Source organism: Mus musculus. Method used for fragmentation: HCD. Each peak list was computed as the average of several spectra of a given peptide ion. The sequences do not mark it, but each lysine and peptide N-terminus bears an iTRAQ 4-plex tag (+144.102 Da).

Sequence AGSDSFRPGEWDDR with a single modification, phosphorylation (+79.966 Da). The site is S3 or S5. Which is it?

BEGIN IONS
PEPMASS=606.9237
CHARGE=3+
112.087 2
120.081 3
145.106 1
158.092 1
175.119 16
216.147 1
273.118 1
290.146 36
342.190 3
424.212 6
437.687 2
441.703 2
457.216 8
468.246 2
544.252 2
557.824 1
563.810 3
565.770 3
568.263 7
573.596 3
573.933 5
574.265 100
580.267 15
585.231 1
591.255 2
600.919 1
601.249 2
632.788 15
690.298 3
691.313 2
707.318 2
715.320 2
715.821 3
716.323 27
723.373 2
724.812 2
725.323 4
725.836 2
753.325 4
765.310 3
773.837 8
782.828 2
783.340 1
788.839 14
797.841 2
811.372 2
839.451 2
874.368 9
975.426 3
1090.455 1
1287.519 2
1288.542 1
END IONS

The site turns out to be S3: AGS(ph)DSFRPGEWDDR. With the modification on S3 there is a fit to y10²⁺ at 632.788 and y11²⁺ at 690.298; with it on S5 there is not.

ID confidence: very strong, 99%
Interpreted peaks:
| m/z | ion |
|---|---|
| 112.087 | Imm-R-NH3 |
| 120.081 | Imm-F |
| 145.106 | cleaved tag |
| 158.092 | y1-NH3 |
| 175.119 | y1 |
| 216.147 | b1 |
| 273.118 | y2-NH3 |
| 290.146 | y2 |
| 342.190 | b3-H3PO4 |
| 424.212 | b7-H3PO4²⁺ |
| 437.687 | y7²⁺ |
| 457.216 | b4-H3PO4 |
| 544.252 | b5-H3PO4 |
| 565.770 | b10-H3PO4²⁺ |
| 574.265 | precursor-H3PO4³⁺ |
| 580.267 | y9-H2O²⁺ |
| 585.231 | int. PGEWD |
| 591.255 | y4 |
| 600.919 | precursor-H2O³⁺ |
| 601.249 | precursor-NH3³⁺ |
| 632.788 | y10²⁺ |
| 690.298 | y11²⁺ |
| 691.313 | b6-H3PO4 |
| 716.323 | b12-H3PO4²⁺ |
| 724.812 | y12-H3PO4²⁺ |
| 753.325 | y13-H3PO4²⁺ |
| 765.310 | b12²⁺ |
| 773.837 | b13-H3PO4²⁺ |
| 874.368 | y7 |